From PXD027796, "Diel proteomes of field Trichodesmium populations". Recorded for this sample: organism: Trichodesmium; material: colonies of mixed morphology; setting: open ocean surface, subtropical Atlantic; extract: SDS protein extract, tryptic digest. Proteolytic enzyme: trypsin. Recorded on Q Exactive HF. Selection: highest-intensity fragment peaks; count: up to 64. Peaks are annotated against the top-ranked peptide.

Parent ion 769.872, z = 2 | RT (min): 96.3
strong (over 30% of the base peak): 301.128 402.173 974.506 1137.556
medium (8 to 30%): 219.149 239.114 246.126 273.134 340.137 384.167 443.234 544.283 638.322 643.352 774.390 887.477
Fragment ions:
y4 443.234
y5 544.283
y6 643.352
y7 774.390
y8 887.477
y9 974.506
y10 1137.556
b3 402.173
b3-H2O 384.167
int. TH 239.114
int. HY-CO 273.134
int. HY 301.128
Proposed peptide: YTHYSLMVTGPNR
Conf.: 0.99
Could also be: none
Modifications: none; Monoisotopic mass: 1537.7347 Da; Explained intensity: 89%; Cleavages seen: 7 of 12; Observed mass: 1537.729 Da